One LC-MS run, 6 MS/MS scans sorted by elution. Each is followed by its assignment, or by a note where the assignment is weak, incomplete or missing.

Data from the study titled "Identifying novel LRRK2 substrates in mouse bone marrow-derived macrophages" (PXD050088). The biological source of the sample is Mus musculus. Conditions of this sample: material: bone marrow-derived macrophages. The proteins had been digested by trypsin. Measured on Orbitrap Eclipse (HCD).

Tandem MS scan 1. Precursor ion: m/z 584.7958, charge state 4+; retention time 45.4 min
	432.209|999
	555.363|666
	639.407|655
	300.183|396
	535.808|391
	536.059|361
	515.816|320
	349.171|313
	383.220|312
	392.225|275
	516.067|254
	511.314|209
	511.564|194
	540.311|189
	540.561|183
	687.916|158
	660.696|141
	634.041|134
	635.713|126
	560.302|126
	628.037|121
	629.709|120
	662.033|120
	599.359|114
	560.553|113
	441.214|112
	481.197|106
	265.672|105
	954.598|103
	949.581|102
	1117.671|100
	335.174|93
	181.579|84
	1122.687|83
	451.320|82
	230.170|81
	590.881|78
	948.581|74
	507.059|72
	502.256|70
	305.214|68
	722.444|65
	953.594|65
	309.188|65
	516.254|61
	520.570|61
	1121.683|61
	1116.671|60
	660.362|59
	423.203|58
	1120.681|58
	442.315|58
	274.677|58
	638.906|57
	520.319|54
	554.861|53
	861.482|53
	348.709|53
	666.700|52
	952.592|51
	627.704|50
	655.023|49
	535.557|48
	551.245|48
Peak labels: b2-H3PO4(2+) at 265.672, whole tag at 305.214, b3-H3PO4(2+) at 349.171, y2(2+) at 442.315, y1 at 451.320, b5-H3PO4(2+) at 481.197, y4(2+) at 555.363, prec-H3PO4(4+) at 560.302, prec-H3PO4(4+)+i at 560.553, y5(2+) at 590.881, y6(2+) at 639.407, y8-H3PO4(2+) at 722.444
Putative peptide: [TMTpro]-S[Phospho]RS[Phospho]PS[Phospho]PAPEK[TMTpro]K[TMTpro]
Conf.: 95%
Bond coverage: 5 of 10

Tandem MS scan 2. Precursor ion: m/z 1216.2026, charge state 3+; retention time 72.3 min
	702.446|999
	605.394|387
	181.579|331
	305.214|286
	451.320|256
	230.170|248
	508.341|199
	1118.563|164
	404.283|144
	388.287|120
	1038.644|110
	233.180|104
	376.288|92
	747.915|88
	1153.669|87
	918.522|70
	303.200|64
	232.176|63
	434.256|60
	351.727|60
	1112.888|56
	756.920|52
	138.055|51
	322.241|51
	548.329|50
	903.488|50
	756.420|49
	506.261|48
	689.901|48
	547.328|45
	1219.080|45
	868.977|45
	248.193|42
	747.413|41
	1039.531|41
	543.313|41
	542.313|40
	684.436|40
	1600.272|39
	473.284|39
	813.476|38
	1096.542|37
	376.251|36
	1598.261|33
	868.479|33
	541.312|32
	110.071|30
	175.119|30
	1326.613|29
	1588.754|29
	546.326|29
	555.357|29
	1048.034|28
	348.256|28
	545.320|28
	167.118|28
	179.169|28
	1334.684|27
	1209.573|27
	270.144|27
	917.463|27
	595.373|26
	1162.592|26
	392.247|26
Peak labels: y3(2+) at 303.200, whole tag at 305.214, y4(2+) at 351.727, a1 at 376.288, b1 at 404.283, y1 at 451.320, y2 at 508.341, y3 at 605.394, y4-H2O at 684.436, b7-H3PO4(2+) at 689.901, y4 at 702.446, b8-H3PO4(2+) at 747.413, y5-H2O at 813.476, b10-H3PO4(2+) at 868.479, b10-H3PO4(2+)+i at 868.977, b10(2+) at 917.463, y6 at 918.522, b4 at 1038.644, b5 at 1153.669, y8 at 1162.592
Putative peptide: [TMTpro]-VSK[TMTpro]DDRS[Phospho]DIES[Phospho]SS[Phospho]DDEDSEPPGK[TMTpro]
Conf.: 35%
Other candidates: [TMTpro]-VSK[TMTpro]DDRS[Phospho]DIESS[Phospho]S[Phospho]DDEDSEPPGK[TMTpro] [35%]; [TMTpro]-VSK[TMTpro]DDRS[Phospho]DIES[Phospho]S[Phospho]SDDEDSEPPGK[TMTpro] [25%]

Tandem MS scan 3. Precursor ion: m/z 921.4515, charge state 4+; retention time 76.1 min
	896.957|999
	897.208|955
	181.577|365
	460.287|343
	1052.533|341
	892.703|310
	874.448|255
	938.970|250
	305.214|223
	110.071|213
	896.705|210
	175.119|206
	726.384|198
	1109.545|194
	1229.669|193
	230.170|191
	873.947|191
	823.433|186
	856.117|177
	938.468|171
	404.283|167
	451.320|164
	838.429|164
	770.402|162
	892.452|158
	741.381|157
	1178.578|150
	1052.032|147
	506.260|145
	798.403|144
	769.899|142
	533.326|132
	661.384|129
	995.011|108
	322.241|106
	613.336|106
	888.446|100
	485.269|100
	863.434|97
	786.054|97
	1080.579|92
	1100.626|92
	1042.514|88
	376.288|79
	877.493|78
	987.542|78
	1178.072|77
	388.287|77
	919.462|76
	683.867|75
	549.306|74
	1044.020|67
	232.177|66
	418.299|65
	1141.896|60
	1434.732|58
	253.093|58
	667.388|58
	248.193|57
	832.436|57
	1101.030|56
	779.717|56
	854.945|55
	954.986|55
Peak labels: imm H at 110.071, y1 at 175.119, whole tag at 305.214, a1 at 376.288, b1 at 404.283, y4 at 460.287, b2 at 533.326, y10(2+) at 549.306, y11(2+) at 613.336, b3 at 661.384, b10-H3PO4(2+) at 683.867, y13(2+) at 726.384, b11-H3PO4(2+) at 741.381, y14(2+) at 769.899, y14(2+)+i at 770.402, b12-H3PO4(2+) at 798.403, y15(2+) at 838.429, b13-H3PO4(2+) at 854.945, y16(2+) at 873.947, y16(2+)+i at 874.448, prec-H3PO4(4+) at 896.705, prec-H3PO4(4+)+i at 896.957, prec-H3PO4(4+)+2i at 897.208, b14-H3PO4(2+) at 919.462, y17(2+) at 938.468, y17(2+)+i at 938.970, b15-H3PO4(2+) at 954.986, b7-H3PO4 at 987.542, y18(2+) at 995.011, y19(2+) at 1052.032, y19(2+)+i at 1052.533, y10-NH3 at 1080.579, b8-H3PO4 at 1100.626, y20-NH3(2+) at 1101.030, y20(2+) at 1109.545, y21(2+) at 1178.072, y21(2+)+i at 1178.578, b9-H3PO4 at 1229.669, y13-NH3 at 1434.732
Putative peptide: [TMTpro]-VEQLS[Phospho]SGLEHDNLEAHSPEQPPRATDLTAR at M+1
Conf.: 55%
Other candidates: [TMTpro]-VEQLSS[Phospho]GLEHDNLEAHSPEQPPRATDLTAR at M+1 [40%]

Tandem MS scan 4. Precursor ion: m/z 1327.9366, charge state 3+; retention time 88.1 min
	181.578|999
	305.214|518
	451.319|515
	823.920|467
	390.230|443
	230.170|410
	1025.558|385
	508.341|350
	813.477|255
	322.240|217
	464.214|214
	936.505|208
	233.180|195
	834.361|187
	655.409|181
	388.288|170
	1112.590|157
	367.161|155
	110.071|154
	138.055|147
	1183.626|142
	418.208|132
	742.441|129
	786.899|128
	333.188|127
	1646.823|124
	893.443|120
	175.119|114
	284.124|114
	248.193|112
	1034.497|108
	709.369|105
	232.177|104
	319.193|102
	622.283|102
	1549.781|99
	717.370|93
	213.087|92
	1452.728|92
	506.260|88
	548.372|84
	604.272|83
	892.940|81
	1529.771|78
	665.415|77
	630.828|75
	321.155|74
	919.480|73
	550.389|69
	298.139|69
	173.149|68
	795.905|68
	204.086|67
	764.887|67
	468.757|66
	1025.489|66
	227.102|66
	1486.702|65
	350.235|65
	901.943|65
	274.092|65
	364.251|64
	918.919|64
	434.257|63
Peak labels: internal GPE at 284.124, internal PEA at 298.139, whole tag at 305.214, a1 at 364.251, internal PDGP at 367.161, y1 at 451.319, internal PPGPD at 464.214, b6(2+) at 468.757, y2 at 508.341, b10-H3PO4(2+) at 630.828, y3 at 655.409, b4 at 709.369, y4 at 742.441, y5 at 813.477, y14(2+) at 823.920, b6-NH3 at 919.480, b6 at 936.505, y7 at 1025.558, y8 at 1112.590, y9 at 1183.626, y12 at 1452.728, y13 at 1549.781, y14 at 1646.823
Putative peptide: [TMTpro]-SSTEARPGTS[Phospho]TAGT[Phospho]PDGPEAPPGPDASPDASFGK[TMTpro] at M+1
Conf.: 30%
Other candidates: [TMTpro]-SSTEARPGTS[Phospho]T[Phospho]AGTPDGPEAPPGPDASPDASFGK[TMTpro] at M+1 [25%]; [TMTpro]-SSTEARPGT[Phospho]STAGT[Phospho]PDGPEAPPGPDASPDASFGK[TMTpro] at M+1 [15%]; [TMTpro]-SSTEARPGT[Phospho]ST[Phospho]AGTPDGPEAPPGPDASPDASFGK[TMTpro] at M+1 [10%]

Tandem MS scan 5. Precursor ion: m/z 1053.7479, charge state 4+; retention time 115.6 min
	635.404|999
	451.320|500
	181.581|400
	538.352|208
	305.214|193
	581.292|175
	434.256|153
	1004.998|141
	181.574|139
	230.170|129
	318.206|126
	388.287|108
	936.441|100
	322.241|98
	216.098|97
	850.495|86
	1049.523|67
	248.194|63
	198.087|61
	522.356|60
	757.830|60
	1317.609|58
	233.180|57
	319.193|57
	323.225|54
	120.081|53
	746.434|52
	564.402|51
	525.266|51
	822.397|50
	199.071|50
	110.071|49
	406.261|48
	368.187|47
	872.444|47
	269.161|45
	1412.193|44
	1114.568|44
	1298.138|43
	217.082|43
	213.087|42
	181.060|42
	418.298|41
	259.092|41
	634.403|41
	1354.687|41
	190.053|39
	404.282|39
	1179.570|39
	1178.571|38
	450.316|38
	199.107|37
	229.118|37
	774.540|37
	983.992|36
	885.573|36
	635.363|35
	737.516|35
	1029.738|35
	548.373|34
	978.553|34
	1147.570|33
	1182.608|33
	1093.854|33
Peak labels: internal QS-H2O at 198.087, internal QS at 216.098, internal EV at 229.118, internal EE at 259.092, whole tag at 305.214, y3(2+) at 318.206, a1 at 406.261, b1 at 434.256, y1 at 451.320, y2 at 538.352, b2 at 581.292, y3 at 635.404, y4-NH3 at 746.434, b5 at 822.397, y5 at 850.495, b6-CH4SO at 872.444, b6 at 936.441, y6 at 978.553, b7 at 1049.523, b8-CH4SO at 1114.568, b8 at 1178.571, b8+i at 1179.570
Putative peptide: [TMTpro]-EM[Oxidation]PGSNIES[Phospho]S[Phospho]PEVEERPAVLSALDQSQSQPSK[TMTpro] at M+1
Conf.: 25%
Other candidates: [TMTpro]-EM[Oxidation]PGSNIESS[Phospho]PEVEERPAVLSALDQS[Phospho]QSQPSK[TMTpro] at M+1 [25%]; [TMTpro]-EM[Oxidation]PGSNIESS[Phospho]PEVEERPAVLS[Phospho]ALDQSQSQPSK[TMTpro] at M+1 [20%]; [TMTpro]-EM[Oxidation]PGSNIES[Phospho]SPEVEERPAVLSALDQS[Phospho]QSQPSK[TMTpro] at M+1 [10%]

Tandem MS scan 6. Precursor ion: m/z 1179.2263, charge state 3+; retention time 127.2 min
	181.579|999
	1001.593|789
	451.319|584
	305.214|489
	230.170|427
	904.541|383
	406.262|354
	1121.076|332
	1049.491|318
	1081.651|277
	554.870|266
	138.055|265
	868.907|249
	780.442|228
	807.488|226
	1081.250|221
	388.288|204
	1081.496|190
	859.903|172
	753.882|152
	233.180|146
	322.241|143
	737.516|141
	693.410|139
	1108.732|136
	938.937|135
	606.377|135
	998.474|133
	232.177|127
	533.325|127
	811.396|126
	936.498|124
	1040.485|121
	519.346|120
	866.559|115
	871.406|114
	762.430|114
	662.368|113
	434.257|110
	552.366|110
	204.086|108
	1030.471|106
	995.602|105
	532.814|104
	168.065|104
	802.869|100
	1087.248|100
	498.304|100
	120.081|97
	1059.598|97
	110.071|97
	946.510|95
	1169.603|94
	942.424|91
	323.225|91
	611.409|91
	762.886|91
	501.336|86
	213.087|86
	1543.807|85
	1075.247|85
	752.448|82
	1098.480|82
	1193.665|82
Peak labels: imm F at 120.081, whole tag at 305.214, b1 at 406.262, y1 at 451.319, b2-H2O at 501.336, b2 at 519.346, y2 at 552.366, b3 at 606.377, b4 at 693.410, a5 at 752.448, b5-H2O at 762.430, b5 at 780.442, y5 at 807.488, y6 at 904.541, y16-H3PO4(2+) at 936.498, b7-H3PO4 at 946.510, y7 at 1001.593, b8-H3PO4 at 1059.598
Putative peptide: [TMTpro]-TISSSPS[Phospho]IES[Phospho]LPGGREFTGS[Phospho]PPPSATK[TMTpro]
Conf.: 70%
Other candidates: [TMTpro]-TISSSPS[Phospho]IES[Phospho]LPGGREFT[Phospho]GSPPPSATK[TMTpro] [10%]; [TMTpro]-TISSS[Phospho]PSIES[Phospho]LPGGREFTGS[Phospho]PPPSATK[TMTpro] [5%]